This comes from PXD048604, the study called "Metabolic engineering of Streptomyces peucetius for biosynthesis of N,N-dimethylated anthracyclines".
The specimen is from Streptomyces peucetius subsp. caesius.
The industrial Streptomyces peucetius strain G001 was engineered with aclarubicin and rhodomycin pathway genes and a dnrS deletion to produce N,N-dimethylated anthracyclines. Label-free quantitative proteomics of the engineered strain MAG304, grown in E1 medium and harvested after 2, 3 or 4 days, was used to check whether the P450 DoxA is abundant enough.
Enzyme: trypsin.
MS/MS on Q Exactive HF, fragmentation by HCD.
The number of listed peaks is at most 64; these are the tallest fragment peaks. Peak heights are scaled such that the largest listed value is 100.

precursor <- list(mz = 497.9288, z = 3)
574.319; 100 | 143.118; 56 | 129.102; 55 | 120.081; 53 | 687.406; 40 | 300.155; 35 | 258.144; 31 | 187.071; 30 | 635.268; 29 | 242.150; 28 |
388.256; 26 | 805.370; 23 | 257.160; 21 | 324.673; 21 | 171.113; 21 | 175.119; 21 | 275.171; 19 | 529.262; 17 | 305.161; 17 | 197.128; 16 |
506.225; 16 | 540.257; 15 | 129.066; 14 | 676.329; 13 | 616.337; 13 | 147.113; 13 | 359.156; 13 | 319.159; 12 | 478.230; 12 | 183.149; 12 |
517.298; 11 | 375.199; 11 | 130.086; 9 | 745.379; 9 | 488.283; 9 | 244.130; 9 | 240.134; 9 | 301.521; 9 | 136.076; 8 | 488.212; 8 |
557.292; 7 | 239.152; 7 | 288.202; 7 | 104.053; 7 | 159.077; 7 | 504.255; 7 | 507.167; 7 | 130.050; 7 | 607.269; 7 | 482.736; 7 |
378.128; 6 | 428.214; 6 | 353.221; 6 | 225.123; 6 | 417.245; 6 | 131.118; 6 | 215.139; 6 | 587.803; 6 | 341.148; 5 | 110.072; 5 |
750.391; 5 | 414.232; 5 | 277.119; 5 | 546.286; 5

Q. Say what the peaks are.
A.
120.081 imm(F)
129.102 y1-H2O
130.086 y1-NH3
143.118 a2
147.113 y1
159.077 int. GE-CO
171.113 b2
187.071 int. GE
242.150 int. LQ
244.130 int. KD
257.160 y2-H2O
258.144 y2-NH3
275.171 y2
277.119 int. FE
300.155 int. EIG
359.156 int. KDD
378.128 int. DDF
388.256 y3
414.232 b4
428.214 int. GELQ
506.225 int. KDDF
517.298 y4
529.262 b5
557.292 y5-NH3
574.319 y5
676.329 b6
687.406 y6
805.370 b7

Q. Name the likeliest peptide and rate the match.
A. AVKDDFEIGELQK
Estimated confidence: secure, 99%

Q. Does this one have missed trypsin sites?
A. Missed sites: 1, after K3.